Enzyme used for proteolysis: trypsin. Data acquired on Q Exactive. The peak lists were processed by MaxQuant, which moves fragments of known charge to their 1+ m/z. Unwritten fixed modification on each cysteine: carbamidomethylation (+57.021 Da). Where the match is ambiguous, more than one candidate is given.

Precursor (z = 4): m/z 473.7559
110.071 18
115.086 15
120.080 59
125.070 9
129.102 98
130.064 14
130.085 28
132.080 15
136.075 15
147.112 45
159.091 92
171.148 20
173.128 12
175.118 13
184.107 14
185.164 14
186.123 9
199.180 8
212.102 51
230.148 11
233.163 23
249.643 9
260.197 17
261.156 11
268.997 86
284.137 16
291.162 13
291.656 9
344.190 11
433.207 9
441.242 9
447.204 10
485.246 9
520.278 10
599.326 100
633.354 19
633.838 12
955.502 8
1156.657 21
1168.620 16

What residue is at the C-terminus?
K = lysine.

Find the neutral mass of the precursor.
1890.994 Da, obtained as 4 × (m/z − 1.00728).

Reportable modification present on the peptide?
No, nothing to report.

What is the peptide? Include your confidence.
{"TKNPWPNVDSHSGVLLK": "99%"}

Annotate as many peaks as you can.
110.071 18 imm(H)
115.086 15 unknown
120.080 59 unknown
125.070 9 unknown
129.102 98 y1-H2O
130.064 14 unknown
130.085 28 y1-NH3
132.080 15 unknown
136.075 15 unknown
147.112 45 y1
159.091 92 imm(W)
171.148 20 unknown
173.128 12 unknown
175.118 13 unknown
184.107 14 unknown
185.164 14 unknown
186.123 9 unknown
199.180 8 unknown
212.102 51 unknown
230.148 11 b2
233.163 23 unknown
249.643 9 unknown
260.197 17 y2
261.156 11 unknown
268.997 86 unknown
284.137 16 unknown
291.162 13 unknown
291.656 9 unknown
344.190 11 b3
433.207 9 unknown
441.242 9 b4
447.204 10 unknown
485.246 9 unknown
520.278 10 unknown
599.326 100 unknown
633.354 19 unknown
633.838 12 unknown
955.502 8 y9
1156.657 21 unknown
1168.620 16 y11

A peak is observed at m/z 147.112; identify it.
The ion y1 gives the peak at m/z 147.112; it corresponds to the last residue (K), charge 1+.

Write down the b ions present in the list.
b2, b3 and b4.

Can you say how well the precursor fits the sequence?
Calculation gives m/z 473.7561, hence an error of -0.4 ppm.